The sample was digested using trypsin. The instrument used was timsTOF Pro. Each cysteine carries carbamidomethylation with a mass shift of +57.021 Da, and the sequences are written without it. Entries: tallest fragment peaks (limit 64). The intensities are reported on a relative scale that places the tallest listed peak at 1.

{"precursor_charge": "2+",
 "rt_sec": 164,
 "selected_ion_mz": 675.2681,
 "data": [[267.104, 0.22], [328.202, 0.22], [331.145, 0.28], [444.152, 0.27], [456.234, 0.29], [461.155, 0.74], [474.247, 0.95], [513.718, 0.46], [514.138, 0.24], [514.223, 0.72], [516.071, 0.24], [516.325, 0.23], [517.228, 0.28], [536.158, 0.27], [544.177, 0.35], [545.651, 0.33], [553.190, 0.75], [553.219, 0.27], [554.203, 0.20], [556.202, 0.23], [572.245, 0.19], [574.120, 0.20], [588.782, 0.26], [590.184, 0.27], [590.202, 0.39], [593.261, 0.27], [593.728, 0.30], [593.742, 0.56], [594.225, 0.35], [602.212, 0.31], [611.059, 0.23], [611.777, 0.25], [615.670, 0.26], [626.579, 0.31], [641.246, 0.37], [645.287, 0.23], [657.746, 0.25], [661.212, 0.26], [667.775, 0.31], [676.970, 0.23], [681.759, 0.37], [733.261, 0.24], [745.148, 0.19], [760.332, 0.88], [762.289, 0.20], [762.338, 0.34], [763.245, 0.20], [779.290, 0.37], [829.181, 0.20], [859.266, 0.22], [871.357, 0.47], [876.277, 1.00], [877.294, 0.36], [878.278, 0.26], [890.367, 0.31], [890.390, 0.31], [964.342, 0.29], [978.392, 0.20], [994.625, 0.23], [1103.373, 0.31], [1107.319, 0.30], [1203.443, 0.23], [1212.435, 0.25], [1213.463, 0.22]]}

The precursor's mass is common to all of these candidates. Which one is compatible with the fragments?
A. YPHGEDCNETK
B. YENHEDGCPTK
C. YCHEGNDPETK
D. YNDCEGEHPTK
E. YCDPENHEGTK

YCHEGNDPETK, labeled C. Totals of matched b and y ions: 3 for A, 3 for B, 8 for C, 3 for D and 4 for E.

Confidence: 99%
Annotated peaks: {"y4-H2O": 456.234, "b3": 461.155, "y4": 474.247, "y9 2+": 513.718, "y5-NH3": 572.245, "b4": 590.202, "y10 2+": 593.742, "b10 2+": 602.212, "y7": 760.332, "y8-H2O": 871.357, "b7": 876.277}